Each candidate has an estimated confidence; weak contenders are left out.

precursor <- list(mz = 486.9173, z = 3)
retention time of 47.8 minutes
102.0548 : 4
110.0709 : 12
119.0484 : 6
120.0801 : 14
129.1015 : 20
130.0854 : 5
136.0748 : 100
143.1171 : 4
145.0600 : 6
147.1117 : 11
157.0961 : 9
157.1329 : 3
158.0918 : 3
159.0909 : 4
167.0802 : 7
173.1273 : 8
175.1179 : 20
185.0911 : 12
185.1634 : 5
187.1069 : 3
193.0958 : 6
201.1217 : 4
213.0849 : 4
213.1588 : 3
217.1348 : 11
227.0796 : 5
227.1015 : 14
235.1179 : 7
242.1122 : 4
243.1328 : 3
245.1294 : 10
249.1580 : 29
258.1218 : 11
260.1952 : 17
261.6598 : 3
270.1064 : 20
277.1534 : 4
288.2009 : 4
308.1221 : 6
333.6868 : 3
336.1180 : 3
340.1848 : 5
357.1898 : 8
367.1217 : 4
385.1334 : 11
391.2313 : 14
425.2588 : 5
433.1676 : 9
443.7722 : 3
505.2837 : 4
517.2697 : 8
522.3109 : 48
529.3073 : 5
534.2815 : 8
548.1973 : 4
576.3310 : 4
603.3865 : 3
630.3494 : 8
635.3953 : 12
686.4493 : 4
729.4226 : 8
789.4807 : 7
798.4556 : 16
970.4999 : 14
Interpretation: YLDPD[Carbamidomethyl]YLPHLR
Estimated confidence: 90%
Elemental formula: C68H99N17O19
Calculated mass: 1457.7303 Da
Backbone bonds with an ion: 9 of 10
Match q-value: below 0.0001
Species: Phaeodactylum tricornutum
Observed mass: 1457.730 Da
Order not shown by the fragments: Y1-L2
What each peak is:
110.07: H immonium
136.07: Y immonium
158.09: y1-NH3
175.12: y1
185.09: int(DP-CO)
213.08: int(DP)
235.12: int(PH)
242.11: int(PD[Carbamidomethyl]-CO)
249.16: a2
261.66: y4²⁺
270.11: int(PD[Carbamidomethyl])
277.15: b2
288.20: y2
308.12: int(D[Carbamidomethyl]Y-CO)
336.12: int(D[Carbamidomethyl]Y)
385.13: int(DPD[Carbamidomethyl])
425.26: y3
433.17: int(PD[Carbamidomethyl]Y)
505.28: y4-NH3
522.31: y4
534.28: y8²⁺
548.20: int(DPD[Carbamidomethyl]Y)
635.40: y5
798.46: y6
970.50: y7

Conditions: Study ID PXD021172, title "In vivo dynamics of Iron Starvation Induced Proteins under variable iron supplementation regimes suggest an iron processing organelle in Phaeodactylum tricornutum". Species sampled: Phaeodactylum tricornutum. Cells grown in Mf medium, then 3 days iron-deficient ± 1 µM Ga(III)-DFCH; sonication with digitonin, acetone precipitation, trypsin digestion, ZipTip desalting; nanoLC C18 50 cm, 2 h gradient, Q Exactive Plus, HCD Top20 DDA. Proteolysis was carried out with trypsin. The spectra were recorded on Q Exactive Plus.